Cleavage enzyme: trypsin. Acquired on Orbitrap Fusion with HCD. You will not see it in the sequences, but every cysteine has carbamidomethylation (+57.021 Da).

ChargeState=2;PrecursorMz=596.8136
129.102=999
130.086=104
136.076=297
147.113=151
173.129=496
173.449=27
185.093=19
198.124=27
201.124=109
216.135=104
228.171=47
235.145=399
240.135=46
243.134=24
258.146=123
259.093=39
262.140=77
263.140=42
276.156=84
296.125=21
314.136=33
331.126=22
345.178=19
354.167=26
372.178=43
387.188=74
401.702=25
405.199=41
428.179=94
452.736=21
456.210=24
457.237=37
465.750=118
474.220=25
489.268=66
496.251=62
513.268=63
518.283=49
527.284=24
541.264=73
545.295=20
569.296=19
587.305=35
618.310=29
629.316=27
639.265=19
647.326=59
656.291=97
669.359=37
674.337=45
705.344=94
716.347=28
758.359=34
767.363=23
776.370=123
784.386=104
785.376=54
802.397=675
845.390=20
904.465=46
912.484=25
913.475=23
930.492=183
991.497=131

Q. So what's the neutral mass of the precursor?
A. The neutral mass is 1191.613 Da, from (m/z − 1.00728) × 2.

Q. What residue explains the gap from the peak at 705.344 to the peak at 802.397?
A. The spacing of 97.053 matches proline (P), whose residue mass is 97.053.

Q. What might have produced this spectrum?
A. YVKPSENLDK
Reliability: 99%

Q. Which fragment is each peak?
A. 147.113 y1, 262.140 y2, 489.268 y4, 618.310 y5, 705.344 y6, 802.397 y7, 401.702 y7++, 930.492 y8, 465.750 y8++, 263.140 b2, 129.102 y1-H2O, 130.086 y1-NH3, 784.386 y7-H2O, 785.376 y7-NH3, 912.484 y8-H2O, 913.475 b8-H2O, 235.145 a2, 185.093 int. PS, 228.171 int. VK, 296.125 int. PSE-H2O, 314.136 int. PSE, 331.126 int. SEN, 428.179 int. PSEN, 541.264 int. PSENL, 656.291 int. PSENLD, 136.076 immonium Y
Apparently also in the isolation window: SLSKEEIEEK (2+, m/z 596.31): 201.124 b2, 276.156 y2, 405.199 y3, 518.283 y4, 545.295 b5, 647.326 y5, 674.337 b6, 776.370 y6, 904.465 y7, 991.497 y8